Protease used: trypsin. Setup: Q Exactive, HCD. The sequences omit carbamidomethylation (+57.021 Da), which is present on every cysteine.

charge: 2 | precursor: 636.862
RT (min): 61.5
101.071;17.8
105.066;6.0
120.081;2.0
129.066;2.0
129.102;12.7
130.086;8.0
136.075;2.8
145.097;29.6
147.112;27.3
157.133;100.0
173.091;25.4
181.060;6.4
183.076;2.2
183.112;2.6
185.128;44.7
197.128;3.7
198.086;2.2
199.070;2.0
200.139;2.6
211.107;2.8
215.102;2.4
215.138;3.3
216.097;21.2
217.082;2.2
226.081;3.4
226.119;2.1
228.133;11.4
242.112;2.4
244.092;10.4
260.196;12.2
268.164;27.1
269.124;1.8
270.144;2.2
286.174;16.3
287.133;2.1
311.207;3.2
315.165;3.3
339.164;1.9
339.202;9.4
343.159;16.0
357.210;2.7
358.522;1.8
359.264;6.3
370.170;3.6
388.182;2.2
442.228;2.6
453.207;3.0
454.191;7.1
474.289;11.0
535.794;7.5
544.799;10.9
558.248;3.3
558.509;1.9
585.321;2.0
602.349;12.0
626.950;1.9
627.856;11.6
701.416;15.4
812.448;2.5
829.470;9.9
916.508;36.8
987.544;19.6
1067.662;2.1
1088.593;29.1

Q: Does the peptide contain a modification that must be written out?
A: Nope.

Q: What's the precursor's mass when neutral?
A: Applying (m/z − 1.00728) × 2 yields 1271.709 Da.

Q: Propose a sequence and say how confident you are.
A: AITASQVQDVIK [high]

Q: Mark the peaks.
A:
m/z 101.071: imm. Q
m/z 129.102: y1-H2O
m/z 130.086: y1-NH3
m/z 145.097: TA-CO internal
m/z 147.112: y1
m/z 157.133: a2
m/z 173.091: TA internal
m/z 185.128: b2
m/z 197.128: IT-H2O internal
m/z 198.086: SQ-H2O internal
m/z 200.139: QV-CO internal
m/z 215.102: DV internal
m/z 215.138: IT internal
m/z 216.097: SQ internal
m/z 228.133: QV internal
m/z 244.092: QD internal
m/z 260.196: y2
m/z 268.164: b3-H2O
m/z 269.124: ASQ-H2O internal
m/z 286.174: b3
m/z 287.133: ASQ internal
m/z 315.165: SQV internal
m/z 339.202: b4-H2O
m/z 343.159: VQD internal
m/z 357.210: b4
m/z 359.264: y3
m/z 388.182: TASQ internal
m/z 442.228: VQDV internal
m/z 474.289: y4
m/z 535.794: y10-H2O^2+
m/z 544.799: y10^2+
m/z 585.321: y5-NH3
m/z 602.349: y5
m/z 627.856: precursor-H2O^2+
m/z 701.416: y6
m/z 812.448: y7-NH3
m/z 829.470: y7
m/z 916.508: y8
m/z 987.544: y9
m/z 1088.593: y10

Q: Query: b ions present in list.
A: b2, b3 and b4.

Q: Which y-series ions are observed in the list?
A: y1, y2, y3, y4, y5, y6, y7, y8, y9 and y10.

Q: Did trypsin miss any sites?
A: No, none.